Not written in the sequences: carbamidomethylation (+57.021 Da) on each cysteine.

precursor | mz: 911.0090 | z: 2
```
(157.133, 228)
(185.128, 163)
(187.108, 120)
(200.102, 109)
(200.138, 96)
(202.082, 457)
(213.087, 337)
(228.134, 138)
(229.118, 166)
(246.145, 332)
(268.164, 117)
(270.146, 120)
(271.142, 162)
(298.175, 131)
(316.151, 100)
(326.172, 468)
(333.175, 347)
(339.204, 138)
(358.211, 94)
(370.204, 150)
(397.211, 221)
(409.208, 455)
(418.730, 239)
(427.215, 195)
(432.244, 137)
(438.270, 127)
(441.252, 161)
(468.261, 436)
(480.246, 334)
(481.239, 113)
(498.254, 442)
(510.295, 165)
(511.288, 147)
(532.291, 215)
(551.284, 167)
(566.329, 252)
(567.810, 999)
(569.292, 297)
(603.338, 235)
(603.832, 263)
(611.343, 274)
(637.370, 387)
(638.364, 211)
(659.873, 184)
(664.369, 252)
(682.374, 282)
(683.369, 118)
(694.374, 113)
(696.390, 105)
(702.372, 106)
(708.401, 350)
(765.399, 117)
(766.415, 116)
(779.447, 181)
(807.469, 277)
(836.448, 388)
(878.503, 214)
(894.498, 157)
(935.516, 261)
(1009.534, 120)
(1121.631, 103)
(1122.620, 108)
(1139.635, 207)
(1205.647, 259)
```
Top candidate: AIPDLTAPVAAVQAAVSNL
Confidence in the match: very high, 99%
Formula: C81H137N21O26 | Calculated monoisotopic mass: 1820.0044 Da | Mass error: -0.5 ppm | Cleavages seen: 10 of 18 | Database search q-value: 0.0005 | Measured neutral mass: 1820.003 Da | Termini: one end was not made by the enzyme | Order not shown by the fragments: A1-I2, P3-D4, P8-V9, A10-V12, Q13-A15, N18-L19
Fragment assignments:
- 157.13: a(2)
- 185.13: b(2)
- 228.13: y(2)-H2O
- 229.12: y(2)-NH3
- 246.15: y(2)
- 268.16: internal-APV
- 270.15: internal-TAP
- 316.15: y(3)-NH3
- 326.17: internal-IPD
- 333.18: y(3)
- 339.20: internal-APVA
- 370.20: internal-AAVQ
- 397.21: b(4)
- 427.22: internal-PDLT
- 432.24: y(4)
- 438.27: internal-PVAAV
- 498.25: internal-PDLTA
- 510.30: b(5)
- 566.33: internal-PVAAVQ
- 611.34: b(6)
- 664.37: b(7)-H2O
- 682.37: b(7)
- 702.37: y(7)
- 878.50: b(9)
- 1121.63: y(12)-H2O
- 1122.62: y(12)-NH3
- 1139.64: y(12)

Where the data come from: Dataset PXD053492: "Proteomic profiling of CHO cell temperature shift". Sample source (organism): Cricetulus griseus. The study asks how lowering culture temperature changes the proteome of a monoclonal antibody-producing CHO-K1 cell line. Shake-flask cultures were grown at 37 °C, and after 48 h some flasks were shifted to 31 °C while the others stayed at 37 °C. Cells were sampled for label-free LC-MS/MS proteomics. Digest: trypsin. Run on Orbitrap Eclipse, fragmented with HCD.